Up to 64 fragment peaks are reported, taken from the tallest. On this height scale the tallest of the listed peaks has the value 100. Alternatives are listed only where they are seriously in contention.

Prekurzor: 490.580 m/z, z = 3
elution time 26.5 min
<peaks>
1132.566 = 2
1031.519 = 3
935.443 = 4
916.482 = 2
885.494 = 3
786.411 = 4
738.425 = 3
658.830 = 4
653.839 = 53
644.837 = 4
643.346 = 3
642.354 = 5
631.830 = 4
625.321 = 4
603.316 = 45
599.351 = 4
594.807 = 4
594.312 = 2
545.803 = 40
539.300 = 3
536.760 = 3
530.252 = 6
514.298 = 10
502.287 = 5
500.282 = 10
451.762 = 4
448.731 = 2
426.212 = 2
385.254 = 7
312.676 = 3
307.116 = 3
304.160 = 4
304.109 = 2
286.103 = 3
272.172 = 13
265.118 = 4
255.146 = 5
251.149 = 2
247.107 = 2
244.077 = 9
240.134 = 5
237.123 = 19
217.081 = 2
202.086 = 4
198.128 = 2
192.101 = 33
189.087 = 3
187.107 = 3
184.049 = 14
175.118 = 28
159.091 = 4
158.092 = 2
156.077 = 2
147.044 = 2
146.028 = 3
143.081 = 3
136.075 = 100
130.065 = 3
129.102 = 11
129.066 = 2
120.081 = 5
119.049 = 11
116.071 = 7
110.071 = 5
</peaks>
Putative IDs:
1. YTDSTFRVPVER (90%)
Modifications: none
Calculated monoisotopic mass: 1468.7310 Da
Matched intensity: 61%
Protein's organism: Homo sapiens
Neutral mass: 1468.718 Da
Residues whose order the peaks leave open: F6-R7, P9-V10
Assignments: immonium Y at 136.075, y11^2 at 653.839, y10^2 at 603.316, y9^2 at 545.803, y1 at 175.118, a2 at 237.123, y4 at 500.282, immonium F at 120.081, y8^2 at 502.287, y5 at 599.351, b2 at 265.118, y7^2 at 451.762, y2 at 304.160, y10-17^2 at 594.807, y11-18^2 at 644.837, y7-17 at 885.494, y6-17 at 738.425, int(ST) at 189.087, y10-18^2 at 594.312, y1-17 at 158.092, int(TD) at 217.081, b2-18 at 247.107

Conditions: Sample: Homo sapiens. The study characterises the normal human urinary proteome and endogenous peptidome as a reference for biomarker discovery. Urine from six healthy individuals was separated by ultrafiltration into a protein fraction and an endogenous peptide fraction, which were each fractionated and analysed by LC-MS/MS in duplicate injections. Sample details: material: urine; clinical group: healthy; extract: protein fraction (ultrafiltration retentate, digested); fraction: fraction 6; method: LC-MS/MS, Q Exactive. Fragmentation type: HCD.